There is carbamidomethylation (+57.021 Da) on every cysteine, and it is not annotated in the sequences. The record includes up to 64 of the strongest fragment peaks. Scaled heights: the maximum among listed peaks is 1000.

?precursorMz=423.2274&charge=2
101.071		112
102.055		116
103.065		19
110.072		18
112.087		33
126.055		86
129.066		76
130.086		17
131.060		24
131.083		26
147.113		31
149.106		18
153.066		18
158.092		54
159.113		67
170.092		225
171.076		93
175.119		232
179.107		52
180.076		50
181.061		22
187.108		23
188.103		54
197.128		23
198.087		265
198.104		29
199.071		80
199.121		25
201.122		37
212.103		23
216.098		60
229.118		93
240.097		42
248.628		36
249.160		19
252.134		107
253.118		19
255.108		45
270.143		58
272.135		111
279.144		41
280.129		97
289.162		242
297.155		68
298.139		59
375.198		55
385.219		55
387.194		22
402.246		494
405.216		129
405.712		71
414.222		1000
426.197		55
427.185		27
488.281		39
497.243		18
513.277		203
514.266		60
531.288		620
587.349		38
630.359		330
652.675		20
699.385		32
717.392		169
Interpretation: QSVELNR
Reliability: 99%
Precursor error: -0.0 ppm
Bonds covered: 6 of 6
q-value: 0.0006
Protein: Photosystem II reaction center protein L (psbL, Q6YXL7)
Position in protein: 9-15
Neutral mass: 844.440 Da
Stretches of unproven order: none
Labelled peaks: {"a1": 101.071, "immonium E": 102.055, "immonium R-17": 112.087, "y1-17": 158.092, "int SV-28": 159.113, "y1": 175.119, "int SV": 187.108, "a2": 188.103, "b2-18": 198.087, "b2-17": 199.071, "int VE-28": 201.122, "b2": 216.098, "int VE": 229.118, "y2-17": 272.135, "y2": 289.162, "b3-18": 297.155, "b3-17": 298.139, "y3-17": 385.219, "y3": 402.246, "precursor-18^2": 414.222, "b4-18": 426.197, "b4-17": 427.185, "y4-18": 513.277, "y4-17": 514.266, "y4": 531.288, "y5": 630.359, "y6-18": 699.385, "y6": 717.392}

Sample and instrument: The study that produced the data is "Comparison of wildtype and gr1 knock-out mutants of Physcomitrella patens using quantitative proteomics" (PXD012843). Species of origin: Physcomitrium patens. Sample conditions: material: protonema; treatment: low light; mixed genotypes: wild type background (plastid roGFP2 sensor line) and gr1 knockout. The proteins were cleaved with trypsin. MS/MS on Q Exactive, fragmentation by HCD.